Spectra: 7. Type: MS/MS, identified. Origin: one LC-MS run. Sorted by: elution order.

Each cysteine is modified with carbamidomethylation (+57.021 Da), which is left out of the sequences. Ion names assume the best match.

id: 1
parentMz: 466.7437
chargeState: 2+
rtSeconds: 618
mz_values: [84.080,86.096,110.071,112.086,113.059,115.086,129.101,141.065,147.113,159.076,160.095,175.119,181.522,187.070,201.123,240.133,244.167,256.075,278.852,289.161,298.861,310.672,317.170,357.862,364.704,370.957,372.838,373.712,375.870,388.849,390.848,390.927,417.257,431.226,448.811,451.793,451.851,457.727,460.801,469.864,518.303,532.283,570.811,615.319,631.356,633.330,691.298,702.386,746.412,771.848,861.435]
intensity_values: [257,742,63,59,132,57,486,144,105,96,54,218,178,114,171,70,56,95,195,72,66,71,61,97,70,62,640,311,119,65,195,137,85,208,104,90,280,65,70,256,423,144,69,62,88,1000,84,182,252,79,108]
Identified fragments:
- 175.119: y1 +R
- 417.257: y3 +NK
- 518.303: y4 +T
- 633.330: y5 +D
- 317.170: y5 2+
- 746.412: y6 +I
- 373.712: y6 2+
- 861.435: y7 +D
- 431.226: y7 2+
- 187.070: b2 +AD
- 615.319: y5-H2O
- 364.704: y6-H2O 2+
- 159.076: a2
- 84.080: imm. K-NH3
- 86.096: imm. L/I
- 112.086: imm. R-NH3
Plausible peptides: {"ADIDTNKR": "99%"}
Chemical formula: C37H65N13O15
Theoretical neutral mass: 931.4723 Da
Intensity explained: 46%
Backbone bonds with an ion: 6 of 7
Source protein: Ribosomal protein RPS18 (RPS18, A0A125YQU0)
Protein positions: 50-57
Species: Toxoplasma gondii
Measured neutral mass: 931.473 Da

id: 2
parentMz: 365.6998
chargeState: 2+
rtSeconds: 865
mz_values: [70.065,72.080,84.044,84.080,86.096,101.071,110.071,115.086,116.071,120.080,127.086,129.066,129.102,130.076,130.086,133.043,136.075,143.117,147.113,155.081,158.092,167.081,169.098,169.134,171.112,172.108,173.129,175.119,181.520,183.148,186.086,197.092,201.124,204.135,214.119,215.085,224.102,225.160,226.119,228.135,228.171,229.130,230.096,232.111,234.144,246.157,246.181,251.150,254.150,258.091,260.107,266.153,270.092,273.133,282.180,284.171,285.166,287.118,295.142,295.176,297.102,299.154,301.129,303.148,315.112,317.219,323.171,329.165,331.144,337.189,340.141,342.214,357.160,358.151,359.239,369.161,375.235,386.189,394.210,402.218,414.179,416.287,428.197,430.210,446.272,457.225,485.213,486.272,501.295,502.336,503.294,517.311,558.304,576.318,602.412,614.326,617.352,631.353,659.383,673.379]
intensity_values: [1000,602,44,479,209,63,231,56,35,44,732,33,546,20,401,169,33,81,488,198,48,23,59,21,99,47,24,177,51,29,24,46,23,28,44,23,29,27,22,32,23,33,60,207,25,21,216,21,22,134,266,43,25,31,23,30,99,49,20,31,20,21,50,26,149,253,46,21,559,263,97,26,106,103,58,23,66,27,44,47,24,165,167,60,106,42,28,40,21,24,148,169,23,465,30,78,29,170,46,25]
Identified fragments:
- 147.113: y1 +K
- 246.181: y2 +V
- 317.219: y3 +A
- 416.287: y4 +V
- 576.318: y5 +C
- 337.189: y6 2+ +P
- 155.081: b2 +GP
- 315.112: b3 +C
- 414.179: b4 +V
- 485.213: b5 +A
- 129.102: y1-H2O
- 130.086: y1-NH3
- 228.171: y2-H2O
- 297.102: b3-H2O
- 127.086: a2
- 287.118: a3
- 386.189: a4
- 457.225: a5
- 143.117: int VA-CO
- 171.112: int VA
- 230.096: int PC-CO
- 232.111: int CV-CO
- 258.091: int PC
- 260.107: int CV
- 331.144: int CVA
- 357.160: int PCV
- 428.197: int PCVA
- 430.210: int CVAV
- 70.065: imm. P
- 72.080: imm. V
- 84.080: imm. K-NH3
- 133.043: imm. C(cam)
Plausible peptides: {"GPCVAVK": "99%"}
Chemical formula: C31H55N9O9S
Theoretical neutral mass: 729.3843 Da
Intensity explained: 70%
Backbone bonds with an ion: 6 of 6
Source protein: Ribosomal L1p/L10e family protein (TGME49_314750, A0A125YLK2)
Protein positions: 286-292
Species: Toxoplasma gondii
Measured neutral mass: 729.385 Da
Probably co-isolated: VNASLAR, charge 2, m/z 365.71; its peaks: y1 175.119, b2 214.119, y2 246.157, y3 359.239, y4 446.272, y5 517.311, y6 631.353

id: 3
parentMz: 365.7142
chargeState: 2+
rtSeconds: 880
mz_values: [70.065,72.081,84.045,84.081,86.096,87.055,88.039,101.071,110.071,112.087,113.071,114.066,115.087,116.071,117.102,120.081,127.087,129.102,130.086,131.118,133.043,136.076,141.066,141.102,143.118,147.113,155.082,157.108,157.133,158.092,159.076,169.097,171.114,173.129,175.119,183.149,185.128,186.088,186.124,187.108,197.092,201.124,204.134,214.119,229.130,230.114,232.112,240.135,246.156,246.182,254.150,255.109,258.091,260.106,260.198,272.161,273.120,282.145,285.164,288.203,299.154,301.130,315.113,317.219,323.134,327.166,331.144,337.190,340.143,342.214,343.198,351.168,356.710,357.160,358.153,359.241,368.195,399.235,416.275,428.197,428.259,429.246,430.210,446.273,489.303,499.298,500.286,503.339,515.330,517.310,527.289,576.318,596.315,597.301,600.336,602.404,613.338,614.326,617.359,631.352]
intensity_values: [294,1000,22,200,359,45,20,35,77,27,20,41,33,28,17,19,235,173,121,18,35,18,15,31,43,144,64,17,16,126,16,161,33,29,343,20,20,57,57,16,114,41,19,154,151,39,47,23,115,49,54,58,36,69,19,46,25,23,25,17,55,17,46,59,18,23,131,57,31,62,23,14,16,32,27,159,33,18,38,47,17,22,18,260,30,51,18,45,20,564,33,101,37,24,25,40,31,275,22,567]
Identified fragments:
- 175.119: y1 +R
- 246.156: y2 +A
- 359.241: y3 +L
- 446.273: y4 +S
- 517.310: y5 +A
- 631.352: y6 +N
- 214.119: b2 +VN
- 157.108: y1-H2O
- 158.092: y1-NH3
- 229.130: y2-NH3
- 342.214: y3-NH3
- 428.259: y4-H2O
- 429.246: y4-NH3
- 499.298: y5-H2O
- 500.286: y5-NH3
- 613.338: y6-H2O
- 614.326: y6-NH3
- 197.092: b2-NH3
- 186.124: a2
- 356.710: p-H2O 2+
- 141.066: int AS-H2O
- 157.133: int LA-CO
- 159.076: int AS
- 173.129: int SL-CO
- 185.128: int LA
- 186.088: int NA
- 201.124: int SL
- 254.150: int ASL-H2O
- 255.109: int NAS-H2O
- 272.161: int ASL
- 273.120: int NAS
- 343.198: int ASLA
- 72.081: imm. V
- 86.096: imm. L/I
- 87.055: imm. N
- 112.087: imm. R-NH3
Plausible peptides: {"VNASLAR": "99%"}
Chemical formula: C30H55N11O10
Theoretical neutral mass: 729.4133 Da
Intensity explained: 60%
Backbone bonds with an ion: 6 of 6
Measured neutral mass: 729.414 Da

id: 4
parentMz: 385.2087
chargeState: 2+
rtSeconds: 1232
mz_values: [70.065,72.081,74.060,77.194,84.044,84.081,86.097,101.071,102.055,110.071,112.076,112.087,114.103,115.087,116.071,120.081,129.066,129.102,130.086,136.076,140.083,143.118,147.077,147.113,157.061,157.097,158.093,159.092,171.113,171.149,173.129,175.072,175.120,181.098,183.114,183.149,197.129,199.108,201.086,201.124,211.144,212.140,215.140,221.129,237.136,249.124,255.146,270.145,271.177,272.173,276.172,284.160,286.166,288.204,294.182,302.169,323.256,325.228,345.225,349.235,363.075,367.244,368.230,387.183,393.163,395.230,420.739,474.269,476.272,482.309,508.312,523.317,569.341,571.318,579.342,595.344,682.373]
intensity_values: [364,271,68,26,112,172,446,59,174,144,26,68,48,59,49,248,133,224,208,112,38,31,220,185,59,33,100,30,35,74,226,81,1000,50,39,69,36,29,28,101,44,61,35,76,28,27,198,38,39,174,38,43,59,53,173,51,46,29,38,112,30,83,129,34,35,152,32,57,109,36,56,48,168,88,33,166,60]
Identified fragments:
- 147.113: y1 +K
- 294.182: y2 +F
- 395.230: y3 +T
- 508.312: y4 +L
- 595.344: y5 +S
- 682.373: y6 +S
- 175.072: b2 +SS
- 129.102: y1-H2O
- 130.086: y1-NH3
- 276.172: y2-H2O
- 157.061: b2-H2O
- 147.077: a2
- 284.160: int SLT-H2O
- 302.169: int SLT
- 74.060: imm. T
- 84.081: imm. K-NH3
- 86.097: imm. L/I
- 120.081: imm. F
Plausible peptides: {"SSSLTFK": "99%"}
Chemical formula: C34H56N8O12
Theoretical neutral mass: 768.4018 Da
Intensity explained: 33%
Backbone bonds with an ion: 6 of 6
Source protein: mannosyl-oligosaccharide glucosidase (TGME49_242020, S8GPY2)
Protein positions: 819-825
Species: Toxoplasma gondii
Measured neutral mass: 768.403 Da

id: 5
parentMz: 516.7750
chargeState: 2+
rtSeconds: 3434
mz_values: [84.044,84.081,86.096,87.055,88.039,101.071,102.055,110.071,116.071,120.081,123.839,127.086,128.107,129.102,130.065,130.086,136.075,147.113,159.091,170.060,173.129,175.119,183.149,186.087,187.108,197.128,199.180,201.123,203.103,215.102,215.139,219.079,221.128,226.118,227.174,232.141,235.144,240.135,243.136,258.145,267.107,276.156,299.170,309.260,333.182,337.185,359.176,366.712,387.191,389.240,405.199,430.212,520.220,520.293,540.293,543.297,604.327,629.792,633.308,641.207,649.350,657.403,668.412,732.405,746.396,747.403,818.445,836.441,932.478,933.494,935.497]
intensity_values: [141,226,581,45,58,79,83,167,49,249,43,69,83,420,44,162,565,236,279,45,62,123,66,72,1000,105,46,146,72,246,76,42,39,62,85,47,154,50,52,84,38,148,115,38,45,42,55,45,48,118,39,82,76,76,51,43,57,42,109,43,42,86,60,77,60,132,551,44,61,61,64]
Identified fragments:
- 147.113: y1 +K
- 276.156: y2 +E
- 389.240: y3 +I
- 747.403: y6 +NLM
- 818.445: y7 +A
- 215.102: b2 +DV
- 129.102: y1-H2O
- 130.086: y1-NH3
- 88.039: a1
- 187.108: a2
- 258.145: a3
- 299.170: int ANL
- 359.176: int NLM
- 430.212: int ANLM
- 84.044: imm. E-H2O
- 84.081: imm. K-NH3
- 86.096: imm. L/I
- 87.055: imm. N
- 102.055: imm. E
Plausible peptides: {"DVANLMIEK": "99%"}
Chemical formula: C44H77N11O15S
Theoretical neutral mass: 1031.5321 Da
Intensity explained: 51%
Backbone bonds with an ion: 5 of 8
Source protein: RAP domain-containing protein (TGME49_237010, S8EW79)
Protein positions: 318-326
Species: Toxoplasma gondii
Measured neutral mass: 1031.535 Da

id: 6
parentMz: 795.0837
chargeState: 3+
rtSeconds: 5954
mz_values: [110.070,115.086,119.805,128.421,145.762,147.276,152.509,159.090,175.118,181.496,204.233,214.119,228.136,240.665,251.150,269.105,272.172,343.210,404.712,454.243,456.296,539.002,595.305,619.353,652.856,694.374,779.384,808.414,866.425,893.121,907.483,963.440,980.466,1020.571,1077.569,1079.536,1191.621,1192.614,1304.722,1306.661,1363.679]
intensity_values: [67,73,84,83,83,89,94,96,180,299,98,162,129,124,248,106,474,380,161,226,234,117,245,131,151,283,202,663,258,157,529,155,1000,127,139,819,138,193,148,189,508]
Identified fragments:
- 175.118: y1 +R
- 272.172: y2 +P
- 343.210: y3 +A
- 456.296: y4 +L
- 619.353: y5 +Y
- 779.384: y6 +C
- 866.425: y7 +S
- 980.466: y8 +N
- 1079.536: y9 +V
- 1192.614: y10 +L
- 1306.661: y11 +N
- 1363.679: y12 +G
- 251.150: b2 +LH
- 595.305: b6
- 694.374: b7 +V
- 808.414: b8 +N
- 404.712: b8 2+
- 907.483: b9 +V
- 454.243: b9 2+
- 1020.571: b10 +I
- 1077.569: b11 +G
- 1191.621: b12 +N
- 1304.722: b13 +L
- 652.856: b13 2+
- 963.440: y8-NH3
- 214.119: int VN
- 228.136: int NL
- 269.105: int HM
- 110.070: imm. H
Plausible peptides: {"LHMAAAVNVIGNLVNSCYLAPR": "99%"}
Chemical formula: C104H171N31O29S2
Theoretical neutral mass: 2382.2300 Da
Intensity explained: 86%
Backbone bonds with an ion: 17 of 21
Source protein: TMEM205-like domain-containing protein (TGME49_209720, A0A125YSM4)
Protein positions: 118-139
Species: Toxoplasma gondii
Measured neutral mass: 2382.229 Da

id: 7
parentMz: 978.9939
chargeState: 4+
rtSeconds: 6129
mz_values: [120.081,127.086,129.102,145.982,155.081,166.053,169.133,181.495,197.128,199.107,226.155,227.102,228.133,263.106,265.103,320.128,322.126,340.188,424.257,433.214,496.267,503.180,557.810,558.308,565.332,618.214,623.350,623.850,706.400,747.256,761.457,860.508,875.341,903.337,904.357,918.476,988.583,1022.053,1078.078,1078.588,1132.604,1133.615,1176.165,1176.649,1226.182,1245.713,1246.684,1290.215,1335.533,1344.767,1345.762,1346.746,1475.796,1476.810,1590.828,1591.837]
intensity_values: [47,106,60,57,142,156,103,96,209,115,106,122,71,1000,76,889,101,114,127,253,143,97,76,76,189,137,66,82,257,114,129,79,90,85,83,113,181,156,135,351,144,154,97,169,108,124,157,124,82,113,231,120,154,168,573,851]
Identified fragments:
- 166.053: y1 +M[+15.9949]
- 263.106: y2 +P
- 320.128: y3 +G
- 433.214: y4 +L
- 1335.533: y12
- 496.267: b5
- 706.400: b7 +PL
- 918.476: b9 +PD
- 1132.604: b11 +TI
- 1245.713: b12 +I
- 623.350: b12 2+
- 1344.767: b13 +V
- 1475.796: b14 +M
- 1590.828: b15 +D
- 1078.078: b20 2+
- 1176.165: b22 2+ +PV
- 199.107: y2-CH4SO
- 557.810: b11-H2O 2+
- 127.086: int GP-CO
- 155.081: int GP
- 169.133: int PV-CO
- 197.128: int PV
- 226.155: int PK
- 227.102: int PE
- 228.133: int VQ
- 340.188: int PEI
- 424.257: int PVVQ
- 503.180: int PEEM[+15.9949]
- 565.332: int PKPEI
- 558.308: b11-H2O 2+ 13C
- 623.850: b12 2+ 13C
- 1133.615: b11 13C
- 1476.810: b14 13C
- 1591.837: b15 13C
Plausible peptides: {"RGPANPLPDTIIVMDPKPEIPVVQPEEM[+15.9949]DEGVLGPM[+15.9949]": "90%"}
Chemical formula: C171H278N42O56S3
Theoretical neutral mass: 3911.9359 Da
Intensity explained: 72%
Backbone bonds with an ion: 15 of 35
Source protein: 40S ribosomal protein S3 (RPS3, S8EZS1)
Protein positions: 220-255
Species: Toxoplasma gondii
Measured neutral mass: 3911.946 Da

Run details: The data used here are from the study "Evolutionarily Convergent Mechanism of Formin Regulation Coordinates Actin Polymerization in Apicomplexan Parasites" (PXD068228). The sample was prepared from Toxoplasma gondii ME49. Recorded for this sample: strain: ME49; extract: in-gel tryptic digest. The digestion used trypsin. MS instrument: Orbitrap Eclipse.